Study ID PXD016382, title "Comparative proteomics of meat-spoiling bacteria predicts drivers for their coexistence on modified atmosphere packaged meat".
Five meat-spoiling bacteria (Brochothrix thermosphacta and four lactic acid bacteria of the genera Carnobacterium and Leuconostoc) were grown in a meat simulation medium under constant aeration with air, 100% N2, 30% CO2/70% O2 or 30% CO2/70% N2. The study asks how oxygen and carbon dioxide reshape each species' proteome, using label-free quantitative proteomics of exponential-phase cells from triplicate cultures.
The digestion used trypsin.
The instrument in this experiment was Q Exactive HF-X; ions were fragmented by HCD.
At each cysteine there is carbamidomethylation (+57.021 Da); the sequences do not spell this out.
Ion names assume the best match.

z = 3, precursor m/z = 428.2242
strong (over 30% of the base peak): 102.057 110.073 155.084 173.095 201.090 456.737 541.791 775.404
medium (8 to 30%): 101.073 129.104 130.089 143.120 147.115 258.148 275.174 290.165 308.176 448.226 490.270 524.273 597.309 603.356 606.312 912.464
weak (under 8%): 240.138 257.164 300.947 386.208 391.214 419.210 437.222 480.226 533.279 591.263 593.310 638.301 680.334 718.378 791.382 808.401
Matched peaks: {"imm(Q)": 101.073, "imm(E)": 102.057, "imm(H)": 110.073, "y1-H2O+": 129.104, "y1-NH3+": 130.089, "y1+": 147.115, "a2+": 173.095, "b2+": 201.090, "y2-H2O+": 257.164, "y2-NH3+": 258.148, "y2+": 275.174, "int GIH": 308.176, "y3-NH3+": 386.208, "int EGIH": 437.222, "y8-NH3++": 448.226, "y8++": 456.737, "y4+": 490.270, "y10-NH3++": 533.279, "y10++": 541.791, "y11-H2O++": 597.309, "y5+": 603.356, "y11++": 606.312, "y6+": 718.378, "y7+": 775.404, "y8+": 912.464}
Proposed peptide: AEGIHGDLSQQK - 0.99
Modified residues: none | Calculated monoisotopic mass: 1281.6313 Da | Precursor error: +15.1 ppm | Stretches of unproven order: G3-I4, S9-Q10